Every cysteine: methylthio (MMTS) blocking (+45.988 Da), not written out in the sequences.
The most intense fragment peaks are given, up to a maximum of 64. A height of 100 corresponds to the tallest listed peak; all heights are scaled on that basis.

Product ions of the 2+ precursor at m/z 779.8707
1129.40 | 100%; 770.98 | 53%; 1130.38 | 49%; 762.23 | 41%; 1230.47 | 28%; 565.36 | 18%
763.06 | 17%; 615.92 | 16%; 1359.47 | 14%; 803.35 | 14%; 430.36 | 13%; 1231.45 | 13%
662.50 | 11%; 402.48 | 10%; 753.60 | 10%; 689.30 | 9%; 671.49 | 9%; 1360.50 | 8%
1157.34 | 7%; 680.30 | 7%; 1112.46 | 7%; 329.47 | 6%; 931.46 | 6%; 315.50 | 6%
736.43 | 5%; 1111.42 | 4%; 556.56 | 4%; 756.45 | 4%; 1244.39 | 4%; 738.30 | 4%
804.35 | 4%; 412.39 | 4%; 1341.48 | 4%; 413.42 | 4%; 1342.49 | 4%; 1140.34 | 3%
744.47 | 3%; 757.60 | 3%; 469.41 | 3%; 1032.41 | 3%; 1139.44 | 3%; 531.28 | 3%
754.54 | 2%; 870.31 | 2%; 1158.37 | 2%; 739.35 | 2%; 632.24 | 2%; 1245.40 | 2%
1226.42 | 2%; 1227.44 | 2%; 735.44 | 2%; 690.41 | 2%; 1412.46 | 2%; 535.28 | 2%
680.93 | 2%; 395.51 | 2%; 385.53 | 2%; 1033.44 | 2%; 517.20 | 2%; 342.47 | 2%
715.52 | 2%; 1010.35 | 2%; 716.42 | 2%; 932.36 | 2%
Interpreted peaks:
531.28 → y5
632.24 → y6
689.30 → y7
803.35 → y8
931.46 → y9
1032.41 → y10
1129.40 → y11
565.36 → y11²⁺
1230.47 → y12
615.92 → y12²⁺
1359.47 → y13
680.30 → y13²⁺
744.47 → y14²⁺
430.36 → b4
756.45 → b7
870.31 → b8
1157.34 → b11
1244.39 → b12
1412.46 → b14
1111.42 → y11-H2O
1112.46 → y11-NH3
738.30 → b7-H2O
1010.35 → b10-H2O
1139.44 → b11-H2O
1140.34 → b11-NH3
1226.42 → b12-H2O
402.48 → y8²⁺ or y4
671.49 → y13-H2O²⁺ or y7-H2O
770.98 → precursor-H2O²⁺
690.41 → y7 13C
804.35 → y8 13C
932.36 → y9 13C
1033.44 → y10 13C
1130.38 → y11 13C
1158.37 → b11 13C
1231.45 → y12 13C
1245.40 → b12 13C
1360.50 → y13 13C
Possible identities: {"AQETPTQNGTESPAK": "99%"}
Modified residues: none | Molecular formula: C63H103N19O27 | Calculated mass: 1557.7271 Da | Intensity explained: 75% | From protein: Uncharacterized protein (BEMITA_LOCUS14304, A0A9P0CFS5) | Location: 62-76 | Species: Bemisia tabaci | Order not shown by the fragments: P13-A14

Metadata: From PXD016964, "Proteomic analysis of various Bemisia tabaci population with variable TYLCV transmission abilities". The sample analysed here came from Bemisia tabaci. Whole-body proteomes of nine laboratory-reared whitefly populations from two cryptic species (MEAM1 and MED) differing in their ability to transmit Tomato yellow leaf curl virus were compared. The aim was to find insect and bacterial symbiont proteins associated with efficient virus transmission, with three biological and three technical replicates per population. Sample details: material: whole adult insects; medium: cotton seedlings. The protein sample was treated with trypsin for digestion. Mass spectrometer used: LTQ Orbitrap Velos. Fragments were measured at unit resolution, so match them within 0.5 m/z.